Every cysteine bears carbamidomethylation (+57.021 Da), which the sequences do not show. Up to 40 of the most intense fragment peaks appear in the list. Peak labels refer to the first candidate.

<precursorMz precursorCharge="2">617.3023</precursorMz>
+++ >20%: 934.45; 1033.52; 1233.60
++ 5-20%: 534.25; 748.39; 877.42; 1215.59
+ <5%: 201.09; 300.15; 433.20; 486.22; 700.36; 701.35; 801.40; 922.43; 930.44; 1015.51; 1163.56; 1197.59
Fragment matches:
ion	m/z
y3 +EER	433.20
y4 +T	534.25
y5 +K(+86.04)	748.39
y6 +E	877.42
y7 +G	934.45
y8 +V	1033.52
b2 +AE	201.09
b3 +V	300.15
b5 +GE	486.22
b6 +K(+86.04)	700.36
b7 +T	801.40
b8 +E	930.44
y8-H2O	1015.51
parent	1233.60
Proposed peptide: AEVGEK(+86.04)TEER
ID confidence: 90%
PTMs: hydroxyisobutyrylation on K6 | Elemental formula: C50H84N14O22 | Cleavages seen: 7 of 9 | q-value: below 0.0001 | Source protein: Lamina-associated polypeptide 2, isoforms beta/delta/epsilon/gamma (Tmpo, Q61029) | Protein's organism: Mus musculus | Observed mass: 1232.590 Da | Stretches of unproven order: A1-E2, E9-R10

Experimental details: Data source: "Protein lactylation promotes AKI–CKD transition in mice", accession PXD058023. The sample was obtained from Mus musculus. Proteolysis: trypsin. MS instrument: timsTOF Pro. The software merged each recognised isotope cluster into one peak at charge 1.